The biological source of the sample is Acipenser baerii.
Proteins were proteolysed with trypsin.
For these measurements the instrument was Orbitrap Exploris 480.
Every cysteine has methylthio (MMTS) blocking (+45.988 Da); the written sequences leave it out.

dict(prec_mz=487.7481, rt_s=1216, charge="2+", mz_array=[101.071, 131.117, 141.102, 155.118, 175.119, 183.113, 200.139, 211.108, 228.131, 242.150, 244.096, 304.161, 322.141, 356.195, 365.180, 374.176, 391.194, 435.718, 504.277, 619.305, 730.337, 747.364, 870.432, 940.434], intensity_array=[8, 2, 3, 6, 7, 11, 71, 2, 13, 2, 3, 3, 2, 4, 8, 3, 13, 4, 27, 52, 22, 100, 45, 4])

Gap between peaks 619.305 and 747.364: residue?
That is a gap of 128.059, so it matches glutamine (Q) (residue mass 128.059).

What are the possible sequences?
NLQDLSER - 99%

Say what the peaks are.
101.071 imm Q, 175.119 y1, 200.139 a2, 211.108 b2-NH3, 228.131 b2, 242.150 int. LQ, 304.161 y2, 356.195 b3, 365.180 y6-H2O 2+, 391.194 y3, 504.277 y4, 619.305 y5, 730.337 y6-NH3, 747.364 y6

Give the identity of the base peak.
The peak at m/z 747.364 comes from y6, that is, the last 6 residues (QDLSER), charge 1+.

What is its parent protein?
Guanylate cyclase (EOD39_8564, A0A662YZ26, Acipenser ruthenus), residues 2161 to 2168; it is shared, with other genes numbering 1.